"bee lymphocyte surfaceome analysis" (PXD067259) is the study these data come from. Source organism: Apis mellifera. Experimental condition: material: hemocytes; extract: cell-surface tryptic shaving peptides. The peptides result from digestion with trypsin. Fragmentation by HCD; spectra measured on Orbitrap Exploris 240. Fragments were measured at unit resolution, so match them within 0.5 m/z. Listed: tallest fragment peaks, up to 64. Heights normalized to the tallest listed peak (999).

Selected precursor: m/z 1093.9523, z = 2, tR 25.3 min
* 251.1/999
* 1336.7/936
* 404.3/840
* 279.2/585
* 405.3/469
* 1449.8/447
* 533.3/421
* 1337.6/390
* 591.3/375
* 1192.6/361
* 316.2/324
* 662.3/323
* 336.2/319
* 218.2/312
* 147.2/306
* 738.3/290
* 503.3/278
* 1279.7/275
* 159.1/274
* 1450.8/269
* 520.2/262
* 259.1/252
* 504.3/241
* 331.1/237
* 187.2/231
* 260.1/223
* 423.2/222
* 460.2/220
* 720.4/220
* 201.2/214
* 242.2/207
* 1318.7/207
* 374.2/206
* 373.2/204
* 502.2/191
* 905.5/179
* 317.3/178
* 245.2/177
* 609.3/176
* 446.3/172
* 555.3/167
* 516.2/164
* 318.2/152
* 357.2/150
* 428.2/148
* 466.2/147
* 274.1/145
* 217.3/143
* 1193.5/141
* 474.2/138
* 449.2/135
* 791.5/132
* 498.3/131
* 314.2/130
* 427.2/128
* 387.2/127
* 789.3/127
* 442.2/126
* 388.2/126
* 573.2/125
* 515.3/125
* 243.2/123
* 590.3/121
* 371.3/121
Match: DYGSDAELGSGTENEEEWAK 99%
PTMs: none | Calculated monoisotopic mass: 2185.8924 Da | Explained intensity: 58% | From protein: Restin homolog (LOC100576717, A0A7M7GAZ3) | Protein positions: 1166-1185 | Neutral mass: 2185.890 Da
Marked peaks: 147.2 -> y1 | 159.1 -> immonium W | 201.2 -> y2-NH3 | 218.2 -> y2 | 251.1 -> a2 | 279.2 -> b2 | 336.2 -> b3 | 387.2 -> y3-NH3 | 404.3 -> y3 | 423.2 -> b4 | 515.3 -> y4-H2O | 520.2 -> b5-H2O | 533.3 -> y4 | 591.3 -> b6-H2O | 609.3 -> b6 | 662.3 -> y5 | 720.4 -> b7-H2O | 738.3 -> b7 | 791.5 -> y6 | 905.5 -> y7 | 1192.6 -> y10 | 1193.5 -> y10 M+1 | 1279.7 -> y11 | 1336.7 -> y12 | 1337.6 -> y12 M+1 | 1449.8 -> y13 | 1450.8 -> y13 M+1